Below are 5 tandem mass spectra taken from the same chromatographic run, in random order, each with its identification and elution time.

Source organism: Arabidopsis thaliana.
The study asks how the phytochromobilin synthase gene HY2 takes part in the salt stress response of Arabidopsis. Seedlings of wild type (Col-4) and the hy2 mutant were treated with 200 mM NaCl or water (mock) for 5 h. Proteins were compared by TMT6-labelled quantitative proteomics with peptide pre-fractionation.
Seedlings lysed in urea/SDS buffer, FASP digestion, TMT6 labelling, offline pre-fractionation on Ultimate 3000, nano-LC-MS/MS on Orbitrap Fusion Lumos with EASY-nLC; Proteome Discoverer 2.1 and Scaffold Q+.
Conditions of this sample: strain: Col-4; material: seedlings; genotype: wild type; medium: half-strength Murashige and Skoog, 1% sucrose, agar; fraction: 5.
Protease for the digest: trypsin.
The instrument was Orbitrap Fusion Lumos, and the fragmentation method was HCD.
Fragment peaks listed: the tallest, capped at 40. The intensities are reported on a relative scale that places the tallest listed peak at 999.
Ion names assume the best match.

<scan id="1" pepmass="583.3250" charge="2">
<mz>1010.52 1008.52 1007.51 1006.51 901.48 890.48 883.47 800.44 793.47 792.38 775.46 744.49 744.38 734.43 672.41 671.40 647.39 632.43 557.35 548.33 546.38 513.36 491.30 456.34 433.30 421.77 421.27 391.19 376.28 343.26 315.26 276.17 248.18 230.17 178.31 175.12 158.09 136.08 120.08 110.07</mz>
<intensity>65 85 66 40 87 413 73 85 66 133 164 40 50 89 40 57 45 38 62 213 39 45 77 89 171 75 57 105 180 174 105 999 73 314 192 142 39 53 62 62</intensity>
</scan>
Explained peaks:
  175.12 y1 +R
  276.17 y2 +T
  391.19 y3 +N(+0.98)
  343.26 b1 +(+229.16)-I
  456.34 b2 +I
  513.36 b3 +G
  775.46 b5 +FD
  890.48 b6 +N(+0.98)
  158.09 y1-NH3
  315.26 a1
  120.08 immonium F
  230.17 whole tag
Call: (+229.16)-IIGFDN(+0.98)TR [very strong]
Elution time: 60.5 minutes

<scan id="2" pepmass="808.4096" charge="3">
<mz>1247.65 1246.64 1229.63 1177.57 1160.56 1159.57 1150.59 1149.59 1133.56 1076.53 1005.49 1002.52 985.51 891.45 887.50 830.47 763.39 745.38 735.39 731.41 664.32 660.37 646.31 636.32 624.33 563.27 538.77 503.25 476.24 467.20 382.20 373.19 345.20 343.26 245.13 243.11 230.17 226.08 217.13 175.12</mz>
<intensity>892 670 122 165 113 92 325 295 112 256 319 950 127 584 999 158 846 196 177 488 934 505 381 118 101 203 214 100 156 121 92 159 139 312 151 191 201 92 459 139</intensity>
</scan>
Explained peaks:
  175.12 y1 +R
  660.37 y6
  731.41 y7 +A
  830.47 y8 +V
  887.50 y9 +G
  1002.52 y10 +N(+0.98)
  1149.59 y11 +F
  1246.64 y12 +P
  345.20 b1 +(+229.16)-D
  476.24 b2 +M
  563.27 b3 +S
  664.32 b4 +T
  763.39 b5 +V
  891.45 b6 +Q
  1005.49 b7 +N
  1076.53 b8 +A
  1177.57 b9 +T
  985.51 y10-NH3
  646.31 b4-H2O
  745.38 b5-H2O
  1159.57 b9-H2O
  636.32 a4
  735.39 a5
  217.13 internal PF-CO
  243.11 internal QN
  245.13 internal PF
  230.17 whole tag
  1150.59 y11 isotope
  1160.56 b9-H2O isotope
  1247.65 y12 isotope
Call: (+229.16)-DMSTVQNATPFN(+0.98)GVAPSTTVR [very strong]
Elution time: 68.1 minutes

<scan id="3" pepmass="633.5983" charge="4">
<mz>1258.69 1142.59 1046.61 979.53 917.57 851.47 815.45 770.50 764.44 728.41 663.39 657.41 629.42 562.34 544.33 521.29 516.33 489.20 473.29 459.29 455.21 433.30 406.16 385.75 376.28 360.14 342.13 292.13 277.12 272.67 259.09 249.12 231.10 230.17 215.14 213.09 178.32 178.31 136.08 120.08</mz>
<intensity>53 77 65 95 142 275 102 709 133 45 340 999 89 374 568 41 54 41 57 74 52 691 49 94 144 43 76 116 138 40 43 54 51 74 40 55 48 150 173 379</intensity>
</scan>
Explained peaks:
  376.28 y1 +K(+229.16)
  433.30 y2 +G
  562.34 y3 +E
  663.39 y4 +T
  764.44 y5 +T
  851.47 y6 +S
  979.53 y7 +Q
  1142.59 y8 +Y
  473.29 b3 +(+229.16)-VSG
  544.33 b4 +A
  657.41 b5 +I
  770.50 b6 +L
  917.57 b7 +F
  1046.61 b8 +E
  272.67 y3-H2O^2
  1258.69 b10-H2O
  516.33 a4
  629.42 a5
  213.09 internal ET-H2O
  215.14 internal TL
  231.10 internal ET
  249.12 internal FE-CO
  259.09 internal EE
  277.12 internal FE
  292.13 internal YQ
  342.13 internal EET-H2O
  360.14 internal EET
  406.16 internal FEE
  120.08 immonium F
  136.08 immonium Y
  230.17 whole tag
Call: (+229.16)-VSGAILFEETLYQSTTEGK(+229.16) [very strong]
Elution time: 104.8 minutes

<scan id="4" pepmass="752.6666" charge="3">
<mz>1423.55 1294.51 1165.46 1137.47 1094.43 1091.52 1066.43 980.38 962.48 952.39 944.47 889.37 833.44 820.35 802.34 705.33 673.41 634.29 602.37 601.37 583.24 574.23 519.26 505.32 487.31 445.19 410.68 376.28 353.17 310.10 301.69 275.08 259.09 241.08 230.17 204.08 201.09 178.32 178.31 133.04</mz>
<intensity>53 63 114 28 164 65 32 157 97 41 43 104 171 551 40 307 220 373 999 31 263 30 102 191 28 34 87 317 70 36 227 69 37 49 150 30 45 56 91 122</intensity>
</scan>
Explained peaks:
  376.28 y1 +K(+229.16)
  505.32 y2 +E
  602.37 y3 +P
  301.69 y3^2
  673.41 y4 +A
  833.44 y5 +C(+57.02)
  962.48 y6 +E
  1091.52 y7 +E
  519.26 b3 +(+229.16)-SSD
  634.29 b4 +D
  705.33 b5 +A
  820.35 b6 +D
  980.38 b7 +C(+57.02)
  1094.43 b8 +N
  1165.46 b9 +A
  1294.51 b10 +E
  1423.55 b11 +E
  487.31 y2-H2O
  944.47 y6-H2O
  802.34 b6-H2O
  952.39 a7
  1066.43 a8
  1137.47 a9
  201.09 internal AE
  241.08 internal EE-H2O
  259.09 internal EE
  275.08 internal C(+57.02)N
  133.04 immonium C(cam)
  230.17 whole tag
Call: (+229.16)-SSDDADC(+57.02)NAEEC(+57.02)APEK(+229.16) [very strong]
Elution time: 29.6 minutes

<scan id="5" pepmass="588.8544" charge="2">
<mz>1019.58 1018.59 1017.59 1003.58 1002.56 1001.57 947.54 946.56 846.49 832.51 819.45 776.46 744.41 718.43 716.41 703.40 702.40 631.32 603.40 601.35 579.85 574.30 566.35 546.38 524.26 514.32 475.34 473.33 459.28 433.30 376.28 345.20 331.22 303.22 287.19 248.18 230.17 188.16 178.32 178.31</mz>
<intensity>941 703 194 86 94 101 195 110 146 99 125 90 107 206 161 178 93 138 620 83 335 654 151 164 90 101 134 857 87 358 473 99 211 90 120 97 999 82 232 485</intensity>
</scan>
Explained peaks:
  376.28 y1 +K(+229.16)
  433.30 y2 +G
  546.38 y3 +I
  603.40 y4 +G
  718.43 y5 +N(+0.98)
  846.49 y6 +Q
  331.22 b1 +(+229.16)-T
  459.28 b2 +Q
  574.30 b3 +N(+0.98)
  631.32 b4 +G
  744.41 b5 +I
  303.22 a1
  716.41 a5
  579.85 p-H2O^2
  230.17 whole tag
Call: (+229.16)-TQN(+0.98)GIGK(+229.16) [very strong]
Elution time: 25.2 minutes